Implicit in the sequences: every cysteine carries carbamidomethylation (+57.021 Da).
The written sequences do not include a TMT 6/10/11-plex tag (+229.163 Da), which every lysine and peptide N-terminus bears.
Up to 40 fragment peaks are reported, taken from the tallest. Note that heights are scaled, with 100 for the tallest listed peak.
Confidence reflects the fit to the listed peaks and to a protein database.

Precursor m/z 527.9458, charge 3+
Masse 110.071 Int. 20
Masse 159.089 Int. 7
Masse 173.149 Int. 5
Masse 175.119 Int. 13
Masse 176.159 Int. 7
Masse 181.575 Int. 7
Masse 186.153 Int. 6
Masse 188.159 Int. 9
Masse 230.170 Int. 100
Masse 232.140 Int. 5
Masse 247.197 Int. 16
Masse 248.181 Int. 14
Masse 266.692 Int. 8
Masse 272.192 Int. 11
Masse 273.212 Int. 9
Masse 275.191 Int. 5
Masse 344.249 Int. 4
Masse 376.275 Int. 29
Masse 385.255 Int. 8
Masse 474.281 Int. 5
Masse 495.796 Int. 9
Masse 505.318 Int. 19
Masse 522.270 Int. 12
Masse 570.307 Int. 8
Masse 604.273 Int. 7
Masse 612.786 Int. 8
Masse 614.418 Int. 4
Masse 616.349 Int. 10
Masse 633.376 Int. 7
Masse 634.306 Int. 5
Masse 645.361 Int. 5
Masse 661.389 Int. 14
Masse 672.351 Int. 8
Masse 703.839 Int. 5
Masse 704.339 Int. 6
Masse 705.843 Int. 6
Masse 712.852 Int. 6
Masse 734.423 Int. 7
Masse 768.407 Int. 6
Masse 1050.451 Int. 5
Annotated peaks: y1 376.275, y2++ 266.692, b6 1050.451, parent-NH3+++ 522.270, cleaved tag 230.170
Putative IDs: {"RCEEMDRK": "90%"}
Mods: only the fixed ones
Formula: C58[13C]8H114N18[15N]2O20S2
Precursor error: -0.8 ppm
Intensity explained: 35%
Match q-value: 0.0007
Species: Mus musculus
Precursor neutral mass: 1580.816 Da
Stretches of unproven order: R1-D6

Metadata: The sample was taken from Mus musculus. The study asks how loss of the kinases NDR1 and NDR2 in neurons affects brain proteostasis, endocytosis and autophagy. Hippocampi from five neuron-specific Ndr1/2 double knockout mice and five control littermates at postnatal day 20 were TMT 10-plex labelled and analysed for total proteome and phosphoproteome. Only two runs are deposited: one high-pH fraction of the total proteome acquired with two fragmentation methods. Experimental condition: strain: C57BL/6J background; material: hippocampus; time: postnatal day 20; extract: total proteome (phospho-enrichment flow-through), high-pH reversed-phase fraction; tmt mix: 5 control and 5 Ndr1/2 double knockout hippocampi; fraction: high-pH fraction 4. Cleaved with trypsin. Mass spectrometer Orbitrap Eclipse, fragmentation HCD.